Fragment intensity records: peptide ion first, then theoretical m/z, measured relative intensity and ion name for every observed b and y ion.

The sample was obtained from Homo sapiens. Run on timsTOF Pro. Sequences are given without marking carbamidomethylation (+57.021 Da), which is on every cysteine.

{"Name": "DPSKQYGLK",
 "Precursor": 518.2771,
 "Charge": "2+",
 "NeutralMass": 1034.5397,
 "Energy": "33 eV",
 "MZ": [480.282, 556.273, 608.340, 736.435, 823.467, 889.441, 920.520],
 "rel_int": [93, 24, 64, 39, 100, 93, 67],
 "ann": ["y4+", "b5+", "y5+", "y6+", "y7+", "b8+", "y8+"]}

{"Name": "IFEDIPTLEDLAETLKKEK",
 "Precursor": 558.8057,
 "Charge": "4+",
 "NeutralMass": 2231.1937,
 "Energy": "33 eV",
 "MZ": [261.160, 276.155, 473.782, 505.229, 530.324, 532.345, 708.901, 715.366, 746.477, 807.951, 816.414, 875.520, 946.557, 1059.641],
 "rel_int": [42, 32, 100, 27, 49, 31, 4, 43, 18, 62, 45, 18, 30, 13],
 "ann": ["b2+", "y2+", "y8++", "b4+", "y9++", "y4+", "y12++", "b6+", "y6+", "y14++", "b7+", "y7+", "y8+", "y9+"]}

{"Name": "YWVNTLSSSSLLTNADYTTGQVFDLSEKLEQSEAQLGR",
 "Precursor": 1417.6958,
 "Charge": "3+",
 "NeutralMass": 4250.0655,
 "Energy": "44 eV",
 "MZ": [544.320, 563.261, 673.363, 777.393, 925.468, 951.457, 1238.605],
 "rel_int": [35, 95, 74, 100, 69, 74, 57],
 "ann": ["y5+", "b4+", "y6+", "b6+", "y16++", "b8+", "b11+"]}

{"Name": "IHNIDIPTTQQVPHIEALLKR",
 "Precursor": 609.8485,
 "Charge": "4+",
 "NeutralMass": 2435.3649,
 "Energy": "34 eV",
 "MZ": [365.193, 538.832, 588.367, 593.304, 652.396, 706.388, 716.425, 729.462, 766.949, 803.441, 817.473, 842.546, 865.999, 979.605, 1076.657, 1303.784],
 "rel_int": [72, 99, 79, 63, 35, 49, 100, 97, 58, 44, 79, 67, 52, 58, 66, 8],
 "ann": ["b3+", "y9++", "y10++", "b5+", "y11++", "b6+", "y12++", "y6+", "y13++", "b7+", "y14++", "y7+", "y15++", "y8+", "y9+", "y11+"]}

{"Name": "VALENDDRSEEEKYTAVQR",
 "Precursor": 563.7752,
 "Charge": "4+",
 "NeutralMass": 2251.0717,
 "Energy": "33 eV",
 "MZ": [402.246, 473.283, 574.331, 737.394, 748.379, 805.892, 863.406, 865.489, 920.427, 925.924, 984.948, 994.532, 1041.490, 1123.574],
 "rel_int": [33, 50, 100, 79, 34, 31, 27, 26, 27, 30, 36, 21, 36, 16],
 "ann": ["y3+", "y4+", "y5+", "y6+", "y12++", "y13++", "y14++", "y7+", "y15++", "b16++", "y16++", "y8+", "y17++", "y9+"]}

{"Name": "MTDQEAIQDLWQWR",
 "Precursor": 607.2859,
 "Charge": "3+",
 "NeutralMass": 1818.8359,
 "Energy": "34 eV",
 "MZ": [361.198, 476.181, 489.257, 605.224, 675.336, 676.261, 788.420, 789.345, 903.447, 1031.506, 1032.430, 1215.627, 1344.670],
 "rel_int": [78, 50, 43, 40, 100, 67, 50, 16, 67, 40, 37, 36, 7],
 "ann": ["y2+", "b4+", "y3+", "b5+", "y4+", "b6+", "y5+", "b7+", "y6+", "y7+", "b9+", "y9+", "y10+"]}

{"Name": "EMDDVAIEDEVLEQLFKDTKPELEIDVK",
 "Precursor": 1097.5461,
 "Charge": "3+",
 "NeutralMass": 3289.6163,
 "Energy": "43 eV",
 "MZ": [361.208, 491.144, 590.213, 661.250, 716.419, 774.334, 903.376, 1171.657, 1194.631, 1259.152, 1359.598],
 "rel_int": [53, 97, 88, 100, 82, 52, 86, 48, 63, 81, 52],
 "ann": ["y3+", "b4+", "b5+", "b6+", "y6+", "b7+", "b8+", "y10+", "y20++", "y21++", "b12+"]}